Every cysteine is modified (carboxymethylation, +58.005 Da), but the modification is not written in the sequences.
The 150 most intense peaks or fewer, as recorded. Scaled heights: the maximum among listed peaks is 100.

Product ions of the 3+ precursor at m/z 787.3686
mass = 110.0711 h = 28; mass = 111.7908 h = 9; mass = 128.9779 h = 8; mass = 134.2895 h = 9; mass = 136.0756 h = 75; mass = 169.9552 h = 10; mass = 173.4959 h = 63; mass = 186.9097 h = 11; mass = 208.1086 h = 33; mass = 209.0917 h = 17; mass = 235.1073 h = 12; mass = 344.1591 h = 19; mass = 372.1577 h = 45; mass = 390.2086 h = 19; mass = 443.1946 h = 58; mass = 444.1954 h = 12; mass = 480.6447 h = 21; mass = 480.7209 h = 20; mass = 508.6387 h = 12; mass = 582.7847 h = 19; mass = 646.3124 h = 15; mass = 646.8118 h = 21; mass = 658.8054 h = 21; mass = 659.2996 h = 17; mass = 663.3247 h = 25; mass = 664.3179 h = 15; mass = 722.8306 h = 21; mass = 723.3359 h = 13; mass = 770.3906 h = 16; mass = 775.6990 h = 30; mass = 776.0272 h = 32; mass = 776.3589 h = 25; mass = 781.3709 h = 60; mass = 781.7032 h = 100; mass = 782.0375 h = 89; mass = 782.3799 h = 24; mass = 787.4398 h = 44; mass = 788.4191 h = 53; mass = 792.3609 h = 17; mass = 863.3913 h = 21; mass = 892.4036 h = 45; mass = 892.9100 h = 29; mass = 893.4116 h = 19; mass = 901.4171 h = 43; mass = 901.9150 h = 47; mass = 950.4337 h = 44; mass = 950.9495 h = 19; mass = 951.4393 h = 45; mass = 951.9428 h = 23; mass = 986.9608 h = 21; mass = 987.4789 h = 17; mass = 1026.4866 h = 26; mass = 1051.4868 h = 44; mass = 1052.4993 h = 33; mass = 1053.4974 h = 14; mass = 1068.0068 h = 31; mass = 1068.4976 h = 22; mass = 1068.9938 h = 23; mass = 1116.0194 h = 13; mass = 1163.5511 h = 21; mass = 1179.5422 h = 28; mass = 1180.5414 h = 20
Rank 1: QPYAVS[+27.9949]ELAGHQTSAESWGTGR, strong, 85%
Modifications: formylation on S6 | Molecular formula: C101H150N30O36 | Explained intensity: 69% | Cleavages seen: 13 of 21 | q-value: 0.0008 | Organism: Homo sapiens | Measured neutral mass: 2359.084 Da | Order not shown by the fragments: Q1-P2, Y3-A4, S6-L8, S17-W18, G19-R22
Fragment matches:
mz,ion
781.7032,prec-NH3^3
782.0375,prec-NH3^3 isotope
136.0756,Y immonium
781.3709,prec-H2O^3
443.1946,b4-NH3
901.9150,y17^2 isotope
372.1577,b3-NH3
951.4393,y9 isotope
892.4036,y17-H2O^2
950.4337,y9
1051.4868,y10
901.4171,y17^2
1052.4993,y10 isotope
208.1086,b2-H2O
1068.0068,y20^2
892.9100,y17-H2O^2 isotope
110.0711,H immonium
1179.5422,y11
1026.4866,b10-H2O
663.3247,y6
658.8054,y12^2
646.8118,b12-NH3^2
1163.5511,b11-H2O
863.3913,y8
722.8306,y14^2
1180.5414,y11 isotope
390.2086,y4
950.9495,y18^2
893.4116,y17-H2O^2 2nd isotope
792.3609,y7
209.0917,b2-NH3
987.4789,b9
646.3124,b12-H2O^2
1053.4974,y10 2nd isotope
723.3359,y14^2 isotope
444.1954,b4-NH3 isotope
235.1073,YA internal

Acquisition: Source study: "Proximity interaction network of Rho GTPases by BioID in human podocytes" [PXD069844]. Organism of origin: Homo sapiens. The sample: material: immortalized podocytes, streptavidin pulldown. The digesting enzyme was trypsin. Tandem mass spectra were obtained on Orbitrap Fusion.